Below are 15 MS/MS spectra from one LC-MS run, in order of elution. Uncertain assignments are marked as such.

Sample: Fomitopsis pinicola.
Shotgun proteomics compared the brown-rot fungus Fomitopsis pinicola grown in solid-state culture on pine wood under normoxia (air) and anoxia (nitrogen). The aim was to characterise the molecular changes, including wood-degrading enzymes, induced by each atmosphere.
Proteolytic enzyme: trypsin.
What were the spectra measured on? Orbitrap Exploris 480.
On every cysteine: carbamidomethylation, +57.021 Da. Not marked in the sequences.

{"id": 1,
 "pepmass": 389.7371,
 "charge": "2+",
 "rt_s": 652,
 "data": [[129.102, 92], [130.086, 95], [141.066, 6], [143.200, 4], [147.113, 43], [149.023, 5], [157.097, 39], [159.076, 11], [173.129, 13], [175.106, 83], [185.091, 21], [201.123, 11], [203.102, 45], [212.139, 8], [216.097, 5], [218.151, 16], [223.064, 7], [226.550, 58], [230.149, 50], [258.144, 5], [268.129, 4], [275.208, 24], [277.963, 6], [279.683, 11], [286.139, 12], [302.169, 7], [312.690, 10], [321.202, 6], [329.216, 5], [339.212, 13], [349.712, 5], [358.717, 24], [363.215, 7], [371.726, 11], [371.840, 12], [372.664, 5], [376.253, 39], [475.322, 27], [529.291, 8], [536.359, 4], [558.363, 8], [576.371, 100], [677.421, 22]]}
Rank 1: TTTVTKK
Posterior probability: 0.95
Not ruled out: none found
Calculated monoisotopic mass: 777.4596 Da | Share of listed intensity explained: 74% | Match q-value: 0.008
Matched peaks:
  147.113 y1 +K
  275.208 y2 +K
  376.253 y3 +T
  475.322 y4 +V
  576.371 y5 +T
  677.421 y6 +T
  339.212 y6++
  203.102 b2 +TT
  129.102 y1-H2O
  130.086 y1-NH3
  558.363 y5-H2O
  279.683 y5-H2O++
  185.091 b2-H2O
  286.139 b3-H2O
  175.106 a2
  173.129 internal TV-CO
  201.123 internal TV
  212.139 internal TK-H2O
  230.149 internal TK
  302.169 internal TTV
  329.216 internal VTK

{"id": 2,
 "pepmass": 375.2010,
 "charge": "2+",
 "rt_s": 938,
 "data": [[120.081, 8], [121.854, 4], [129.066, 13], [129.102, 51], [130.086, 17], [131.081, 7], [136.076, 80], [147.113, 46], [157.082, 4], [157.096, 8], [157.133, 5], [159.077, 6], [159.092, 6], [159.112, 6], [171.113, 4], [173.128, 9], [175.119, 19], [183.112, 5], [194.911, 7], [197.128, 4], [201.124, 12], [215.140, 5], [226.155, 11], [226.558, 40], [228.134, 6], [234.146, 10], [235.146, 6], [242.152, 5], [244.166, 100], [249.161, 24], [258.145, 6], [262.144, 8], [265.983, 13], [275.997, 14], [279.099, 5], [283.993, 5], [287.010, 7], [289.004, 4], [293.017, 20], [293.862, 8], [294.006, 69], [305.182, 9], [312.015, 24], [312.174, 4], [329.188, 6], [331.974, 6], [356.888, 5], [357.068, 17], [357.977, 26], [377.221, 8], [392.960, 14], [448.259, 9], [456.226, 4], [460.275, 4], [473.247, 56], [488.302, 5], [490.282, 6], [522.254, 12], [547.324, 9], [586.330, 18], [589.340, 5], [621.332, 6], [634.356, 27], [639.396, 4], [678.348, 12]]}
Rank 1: no peptide assigned

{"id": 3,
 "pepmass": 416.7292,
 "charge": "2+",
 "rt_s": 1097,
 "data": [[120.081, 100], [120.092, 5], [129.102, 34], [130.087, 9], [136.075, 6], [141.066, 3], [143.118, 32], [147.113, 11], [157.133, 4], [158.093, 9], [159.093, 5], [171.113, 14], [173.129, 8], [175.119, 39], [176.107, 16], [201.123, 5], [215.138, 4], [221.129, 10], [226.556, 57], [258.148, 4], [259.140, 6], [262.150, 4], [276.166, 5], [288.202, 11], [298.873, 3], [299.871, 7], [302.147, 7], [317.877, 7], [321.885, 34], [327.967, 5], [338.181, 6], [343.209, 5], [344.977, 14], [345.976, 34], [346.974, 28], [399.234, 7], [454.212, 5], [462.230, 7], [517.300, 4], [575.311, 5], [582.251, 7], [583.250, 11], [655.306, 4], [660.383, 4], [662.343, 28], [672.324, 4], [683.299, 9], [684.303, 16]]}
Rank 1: AVSLAESR
Posterior probability: 0.70
Not ruled out: none found
Matched peaks:
  175.119 y1 +R
  262.150 y2 +S
  462.230 y4 +AE
  575.311 y5 +L
  662.343 y6 +S
  171.113 b2 +AV
  258.148 b3 +S
  158.093 y1-NH3
  143.118 a2

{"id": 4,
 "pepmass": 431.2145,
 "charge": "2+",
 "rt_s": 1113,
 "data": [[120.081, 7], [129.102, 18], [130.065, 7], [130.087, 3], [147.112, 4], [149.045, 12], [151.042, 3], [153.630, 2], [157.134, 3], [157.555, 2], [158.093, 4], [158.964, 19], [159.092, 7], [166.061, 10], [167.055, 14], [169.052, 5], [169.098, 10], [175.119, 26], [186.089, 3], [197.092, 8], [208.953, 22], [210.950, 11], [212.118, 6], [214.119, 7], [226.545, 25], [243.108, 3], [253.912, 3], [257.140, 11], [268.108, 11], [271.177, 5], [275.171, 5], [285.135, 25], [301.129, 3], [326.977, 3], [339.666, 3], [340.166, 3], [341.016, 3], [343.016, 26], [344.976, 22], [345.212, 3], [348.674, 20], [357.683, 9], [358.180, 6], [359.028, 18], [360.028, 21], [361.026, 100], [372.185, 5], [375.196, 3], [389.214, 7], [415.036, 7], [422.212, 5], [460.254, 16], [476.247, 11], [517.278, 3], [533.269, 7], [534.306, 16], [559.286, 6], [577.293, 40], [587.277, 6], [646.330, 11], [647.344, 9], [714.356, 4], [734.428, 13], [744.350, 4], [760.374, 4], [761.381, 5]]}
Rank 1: unassigned

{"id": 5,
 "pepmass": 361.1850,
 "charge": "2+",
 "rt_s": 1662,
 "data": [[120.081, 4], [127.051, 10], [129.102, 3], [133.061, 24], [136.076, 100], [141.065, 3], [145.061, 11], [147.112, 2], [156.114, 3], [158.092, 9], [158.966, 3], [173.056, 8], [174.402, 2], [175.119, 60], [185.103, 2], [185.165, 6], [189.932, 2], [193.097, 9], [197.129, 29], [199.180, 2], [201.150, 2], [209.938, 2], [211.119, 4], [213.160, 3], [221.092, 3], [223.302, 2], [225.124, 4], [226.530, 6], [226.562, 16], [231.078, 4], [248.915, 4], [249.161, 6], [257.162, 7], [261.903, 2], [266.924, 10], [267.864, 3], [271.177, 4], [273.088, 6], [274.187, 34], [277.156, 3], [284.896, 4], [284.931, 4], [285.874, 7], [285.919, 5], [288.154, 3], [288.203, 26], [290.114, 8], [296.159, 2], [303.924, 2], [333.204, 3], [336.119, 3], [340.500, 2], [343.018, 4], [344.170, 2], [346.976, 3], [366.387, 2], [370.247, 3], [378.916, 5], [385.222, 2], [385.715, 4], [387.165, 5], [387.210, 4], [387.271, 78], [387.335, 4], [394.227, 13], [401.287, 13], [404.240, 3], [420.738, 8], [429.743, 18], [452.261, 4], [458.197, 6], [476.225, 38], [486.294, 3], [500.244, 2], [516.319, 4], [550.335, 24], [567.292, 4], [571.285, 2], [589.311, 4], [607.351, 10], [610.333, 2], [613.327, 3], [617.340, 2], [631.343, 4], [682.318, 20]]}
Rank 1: unassigned

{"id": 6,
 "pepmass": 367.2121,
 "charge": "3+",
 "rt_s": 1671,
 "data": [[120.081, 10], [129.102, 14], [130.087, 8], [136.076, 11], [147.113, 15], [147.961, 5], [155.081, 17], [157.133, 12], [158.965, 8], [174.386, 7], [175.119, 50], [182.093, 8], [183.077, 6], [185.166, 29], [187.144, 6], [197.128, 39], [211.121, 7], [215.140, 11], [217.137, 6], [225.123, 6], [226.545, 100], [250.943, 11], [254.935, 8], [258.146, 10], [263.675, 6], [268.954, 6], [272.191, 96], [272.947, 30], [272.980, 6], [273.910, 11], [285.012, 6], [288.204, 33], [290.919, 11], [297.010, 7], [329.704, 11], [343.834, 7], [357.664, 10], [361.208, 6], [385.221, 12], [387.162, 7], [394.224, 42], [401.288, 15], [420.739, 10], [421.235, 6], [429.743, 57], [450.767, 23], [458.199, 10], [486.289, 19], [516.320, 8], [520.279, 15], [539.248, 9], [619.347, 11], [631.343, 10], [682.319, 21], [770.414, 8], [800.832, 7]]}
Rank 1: QALEDIRVR
Posterior probability: 0.98
Not ruled out: none found
Calculated monoisotopic mass: 1098.6146 Da | Share of listed intensity explained: 32% | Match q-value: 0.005
Matched peaks:
  175.119 y1 +R
  272.191 y4++ +IRV
  329.704 y5++ +D
  394.224 y6++ +E
  450.767 y7++ +L
  486.289 y8++ +A
  263.675 y4-NH3++
  770.414 y6-NH3
  385.221 y6-H2O++
  182.093 b2-H2O
  183.077 b2-NH3
  539.248 b5-H2O
  361.208 p-H2O+++

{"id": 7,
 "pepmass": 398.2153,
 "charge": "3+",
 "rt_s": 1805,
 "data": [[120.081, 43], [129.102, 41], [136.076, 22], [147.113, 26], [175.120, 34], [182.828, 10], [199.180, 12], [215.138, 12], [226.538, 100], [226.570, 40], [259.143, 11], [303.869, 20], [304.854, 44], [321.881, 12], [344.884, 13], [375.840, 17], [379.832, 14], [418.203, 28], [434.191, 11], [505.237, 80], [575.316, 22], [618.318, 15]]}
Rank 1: KIGFEISNER
Posterior probability: 0.90
Not ruled out: none found
Calculated monoisotopic mass: 1191.6248 Da | Share of listed intensity explained: 36% | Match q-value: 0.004
Matched peaks:
  175.120 y1 +R
  418.203 y3 +NE
  505.237 y4 +S
  618.318 y5 +I
  575.316 b5
  120.081 Imm-F

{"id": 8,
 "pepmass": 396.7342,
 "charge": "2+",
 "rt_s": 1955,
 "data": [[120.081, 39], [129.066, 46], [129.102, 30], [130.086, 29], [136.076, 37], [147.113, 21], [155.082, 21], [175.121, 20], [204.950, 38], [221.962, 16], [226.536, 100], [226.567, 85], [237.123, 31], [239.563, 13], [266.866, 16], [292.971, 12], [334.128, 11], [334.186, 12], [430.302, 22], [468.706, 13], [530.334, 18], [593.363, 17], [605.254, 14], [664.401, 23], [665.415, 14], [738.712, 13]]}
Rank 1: GAAYLGIK
Posterior probability: 0.85
Not ruled out: none found
Calculated monoisotopic mass: 791.4541 Da | Share of listed intensity explained: 32% | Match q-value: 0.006
Matched peaks:
  147.113 y1 +K
  430.302 y4 +LGI
  593.363 y5 +Y
  664.401 y6 +A
  129.066 b2 +GA
  129.102 y1-H2O
  130.086 y1-NH3
  136.076 Imm-Y

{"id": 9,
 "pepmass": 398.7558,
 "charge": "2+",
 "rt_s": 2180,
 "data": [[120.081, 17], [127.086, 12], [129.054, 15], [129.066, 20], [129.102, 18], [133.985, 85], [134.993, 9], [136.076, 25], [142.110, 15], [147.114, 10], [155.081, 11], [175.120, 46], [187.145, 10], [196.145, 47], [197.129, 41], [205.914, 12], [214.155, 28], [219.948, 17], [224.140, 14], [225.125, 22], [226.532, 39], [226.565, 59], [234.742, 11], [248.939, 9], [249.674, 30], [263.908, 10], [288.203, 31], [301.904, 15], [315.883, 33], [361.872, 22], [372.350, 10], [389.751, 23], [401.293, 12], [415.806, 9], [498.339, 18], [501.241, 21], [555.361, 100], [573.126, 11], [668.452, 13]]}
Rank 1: QLGPIIR
Posterior probability: 0.95
Not ruled out: none found
Calculated monoisotopic mass: 795.4967 Da | Share of listed intensity explained: 36% | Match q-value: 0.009
Matched peaks:
  175.120 y1 +R
  288.203 y2 +I
  401.293 y3 +I
  498.339 y4 +P
  249.674 y4++
  555.361 y5 +G
  668.452 y6 +L
  224.140 b2-H2O
  225.125 b2-NH3
  214.155 a2
  389.751 p-H2O++

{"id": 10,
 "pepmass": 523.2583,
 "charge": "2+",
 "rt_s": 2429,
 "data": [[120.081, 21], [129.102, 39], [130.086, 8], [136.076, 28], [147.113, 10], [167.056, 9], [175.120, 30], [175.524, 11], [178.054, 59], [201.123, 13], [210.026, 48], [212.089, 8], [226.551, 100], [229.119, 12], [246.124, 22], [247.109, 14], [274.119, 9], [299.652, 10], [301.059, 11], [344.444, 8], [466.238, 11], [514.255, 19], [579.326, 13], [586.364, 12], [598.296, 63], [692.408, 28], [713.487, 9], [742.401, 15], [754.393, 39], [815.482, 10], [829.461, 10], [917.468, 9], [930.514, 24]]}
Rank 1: unidentified

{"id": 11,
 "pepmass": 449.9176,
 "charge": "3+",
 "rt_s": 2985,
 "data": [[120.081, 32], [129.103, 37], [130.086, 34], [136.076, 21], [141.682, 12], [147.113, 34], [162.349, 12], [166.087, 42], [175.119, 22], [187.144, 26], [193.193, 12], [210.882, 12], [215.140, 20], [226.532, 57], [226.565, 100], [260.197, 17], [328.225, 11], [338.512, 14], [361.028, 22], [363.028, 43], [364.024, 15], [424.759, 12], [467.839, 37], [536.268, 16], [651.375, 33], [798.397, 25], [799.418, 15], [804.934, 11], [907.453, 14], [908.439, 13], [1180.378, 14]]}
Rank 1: unidentified

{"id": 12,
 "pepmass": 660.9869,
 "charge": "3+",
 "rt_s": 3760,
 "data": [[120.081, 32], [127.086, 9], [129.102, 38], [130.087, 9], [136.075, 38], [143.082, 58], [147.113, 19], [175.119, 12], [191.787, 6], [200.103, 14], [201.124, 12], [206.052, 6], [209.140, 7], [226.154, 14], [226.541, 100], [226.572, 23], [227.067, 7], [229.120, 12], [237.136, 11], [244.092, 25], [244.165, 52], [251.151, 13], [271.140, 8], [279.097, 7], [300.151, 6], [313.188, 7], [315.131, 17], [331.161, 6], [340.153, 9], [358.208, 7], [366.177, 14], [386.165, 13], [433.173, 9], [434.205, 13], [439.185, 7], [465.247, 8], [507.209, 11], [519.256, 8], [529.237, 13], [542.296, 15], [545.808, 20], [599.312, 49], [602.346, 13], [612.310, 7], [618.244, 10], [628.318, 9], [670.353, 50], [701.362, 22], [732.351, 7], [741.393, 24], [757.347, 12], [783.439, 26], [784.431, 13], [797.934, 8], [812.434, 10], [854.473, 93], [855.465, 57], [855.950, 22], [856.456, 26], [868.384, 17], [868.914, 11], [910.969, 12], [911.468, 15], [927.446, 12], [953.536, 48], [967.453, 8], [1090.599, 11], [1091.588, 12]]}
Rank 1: no peptide assigned
A peptide near this m/z would explain some peaks: AAQDLYDLHVALAGPSNPK (3+, m/z 660.68): b2 143.082, y1 147.113, y2 244.165, b3 271.140, y3 358.208, b4 386.165, y5 542.296, y6 599.312, y7 670.353, y8 783.439, y9 854.473, y10 953.536, y11 1090.599

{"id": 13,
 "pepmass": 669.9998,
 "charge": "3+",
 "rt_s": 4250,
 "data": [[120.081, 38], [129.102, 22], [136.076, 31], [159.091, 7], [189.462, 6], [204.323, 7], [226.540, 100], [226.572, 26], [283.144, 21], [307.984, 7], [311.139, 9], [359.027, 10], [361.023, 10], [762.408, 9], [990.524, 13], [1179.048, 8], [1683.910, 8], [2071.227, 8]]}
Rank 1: unassigned

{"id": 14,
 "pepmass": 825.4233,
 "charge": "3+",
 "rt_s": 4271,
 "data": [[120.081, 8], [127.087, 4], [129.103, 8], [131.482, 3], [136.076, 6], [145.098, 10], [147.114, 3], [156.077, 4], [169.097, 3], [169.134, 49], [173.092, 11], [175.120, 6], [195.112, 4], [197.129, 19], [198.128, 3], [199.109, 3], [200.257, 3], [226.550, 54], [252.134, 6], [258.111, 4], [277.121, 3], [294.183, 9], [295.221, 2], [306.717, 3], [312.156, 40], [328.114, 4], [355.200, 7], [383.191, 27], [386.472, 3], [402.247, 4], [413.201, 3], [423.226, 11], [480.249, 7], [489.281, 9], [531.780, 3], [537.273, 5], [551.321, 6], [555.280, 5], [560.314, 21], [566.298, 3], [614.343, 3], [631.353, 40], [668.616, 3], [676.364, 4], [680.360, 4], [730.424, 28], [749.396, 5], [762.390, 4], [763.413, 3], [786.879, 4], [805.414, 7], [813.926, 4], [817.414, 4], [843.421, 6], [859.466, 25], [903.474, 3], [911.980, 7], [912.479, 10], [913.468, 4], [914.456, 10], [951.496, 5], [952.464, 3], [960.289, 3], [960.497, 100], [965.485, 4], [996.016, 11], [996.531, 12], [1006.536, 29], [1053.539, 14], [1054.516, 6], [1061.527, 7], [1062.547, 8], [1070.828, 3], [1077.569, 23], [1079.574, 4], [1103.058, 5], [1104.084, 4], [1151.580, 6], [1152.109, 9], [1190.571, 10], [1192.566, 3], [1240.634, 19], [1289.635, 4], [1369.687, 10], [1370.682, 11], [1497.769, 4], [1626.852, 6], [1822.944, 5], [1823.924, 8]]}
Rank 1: none found

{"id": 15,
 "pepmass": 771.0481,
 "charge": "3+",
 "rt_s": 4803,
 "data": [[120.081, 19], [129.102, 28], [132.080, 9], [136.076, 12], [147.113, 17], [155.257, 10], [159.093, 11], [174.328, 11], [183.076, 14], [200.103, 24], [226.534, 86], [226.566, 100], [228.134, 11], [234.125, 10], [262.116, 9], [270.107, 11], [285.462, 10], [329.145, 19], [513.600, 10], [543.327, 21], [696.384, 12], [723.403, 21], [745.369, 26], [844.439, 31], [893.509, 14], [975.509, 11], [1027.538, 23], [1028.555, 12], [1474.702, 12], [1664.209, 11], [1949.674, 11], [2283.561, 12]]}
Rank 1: no confident match